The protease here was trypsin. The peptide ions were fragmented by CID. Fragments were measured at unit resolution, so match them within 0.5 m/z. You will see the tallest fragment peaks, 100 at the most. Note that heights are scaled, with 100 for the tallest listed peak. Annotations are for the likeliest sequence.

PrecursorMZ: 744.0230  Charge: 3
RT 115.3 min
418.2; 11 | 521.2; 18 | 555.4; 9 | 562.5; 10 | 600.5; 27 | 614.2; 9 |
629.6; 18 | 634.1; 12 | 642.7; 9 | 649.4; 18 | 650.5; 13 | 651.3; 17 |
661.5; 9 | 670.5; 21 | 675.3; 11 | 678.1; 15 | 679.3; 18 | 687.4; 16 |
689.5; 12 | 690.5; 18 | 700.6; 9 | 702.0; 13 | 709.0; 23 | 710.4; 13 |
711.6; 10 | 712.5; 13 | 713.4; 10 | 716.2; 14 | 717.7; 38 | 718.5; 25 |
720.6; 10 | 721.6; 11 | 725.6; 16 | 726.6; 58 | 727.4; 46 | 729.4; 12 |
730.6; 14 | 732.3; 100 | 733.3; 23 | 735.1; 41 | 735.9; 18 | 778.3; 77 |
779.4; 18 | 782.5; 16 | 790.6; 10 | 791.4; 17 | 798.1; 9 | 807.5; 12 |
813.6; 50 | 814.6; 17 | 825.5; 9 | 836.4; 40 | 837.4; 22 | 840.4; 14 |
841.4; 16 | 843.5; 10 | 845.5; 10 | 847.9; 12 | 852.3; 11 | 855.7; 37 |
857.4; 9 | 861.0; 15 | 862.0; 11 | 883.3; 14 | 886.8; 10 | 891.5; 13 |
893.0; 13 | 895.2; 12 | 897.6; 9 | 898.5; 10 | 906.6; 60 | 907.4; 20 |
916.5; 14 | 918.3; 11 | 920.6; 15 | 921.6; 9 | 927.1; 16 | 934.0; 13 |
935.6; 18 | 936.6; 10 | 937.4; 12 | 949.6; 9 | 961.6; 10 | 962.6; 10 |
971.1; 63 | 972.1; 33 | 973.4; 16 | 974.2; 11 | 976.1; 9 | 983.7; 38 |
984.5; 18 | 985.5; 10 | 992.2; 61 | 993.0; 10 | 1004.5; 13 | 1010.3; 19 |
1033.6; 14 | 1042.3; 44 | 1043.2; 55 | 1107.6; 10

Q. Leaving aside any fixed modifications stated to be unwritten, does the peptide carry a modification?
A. Yes, the peptide has carbamidomethylation on C16.

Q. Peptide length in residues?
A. Its length is 19 residues.

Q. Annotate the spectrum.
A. y4 = 521.2; y6 +EQ = 778.3; b6 = 679.3; b8 +SE = 895.2; b9 +D = 1010.3; b13++ = 726.6; b14++ +E = 791.4; b15++ +Q = 855.7; b16++ +C[+57.0215] = 935.6; b18++ +IT = 1042.3; b17++ or y8 = 992.2; y6 isotope = 779.4

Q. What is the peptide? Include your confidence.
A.
* HIDLAESEDIDTLEQC[+57.0215]ITK, 99%

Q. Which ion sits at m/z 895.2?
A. Ion b8 is the peak at m/z 895.2: the first 8 residues (HIDLAESE), charge 1+.